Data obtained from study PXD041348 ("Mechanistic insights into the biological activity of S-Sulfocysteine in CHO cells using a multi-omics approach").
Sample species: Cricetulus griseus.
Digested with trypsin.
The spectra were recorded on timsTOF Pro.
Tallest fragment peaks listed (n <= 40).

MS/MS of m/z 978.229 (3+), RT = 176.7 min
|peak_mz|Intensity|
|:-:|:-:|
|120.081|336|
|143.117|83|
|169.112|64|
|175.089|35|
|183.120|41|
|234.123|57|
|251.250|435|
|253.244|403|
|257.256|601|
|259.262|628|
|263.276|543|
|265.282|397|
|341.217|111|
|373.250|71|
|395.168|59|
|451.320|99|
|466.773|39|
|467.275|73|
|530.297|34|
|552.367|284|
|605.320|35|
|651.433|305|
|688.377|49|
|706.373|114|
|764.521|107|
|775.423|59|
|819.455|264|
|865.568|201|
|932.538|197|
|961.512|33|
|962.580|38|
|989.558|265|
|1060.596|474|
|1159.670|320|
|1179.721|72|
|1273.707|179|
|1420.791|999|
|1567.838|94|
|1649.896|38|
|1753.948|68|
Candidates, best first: {"[TMTpro]-NGETLLGAVNFFVSSINTLVTK[TMTpro]": 0.99}
PTMs: a TMTpro tag on the N-terminus and a TMTpro tag on K22
Chemical formula: C121[13C]14H220N28[15N]4O39
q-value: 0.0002
Measured neutral mass: 2931.665 Da
What each peak is: b11 at 1420.791; b8 at 1060.596; imm. F at 120.081; b9 at 1159.670; y3 at 651.433; y2 at 552.367; b7 at 989.558; b5 at 819.455; y5 at 865.568; b6 at 932.538; b10 at 1273.707; b4 at 706.373; internal LGAV at 341.217; y4 at 764.521; y1 at 451.320; b12 at 1567.838; y8 at 1179.721; b14 at 1753.948; y6-NH3 at 962.580; b13-NH3 at 1649.896; b3 at 605.320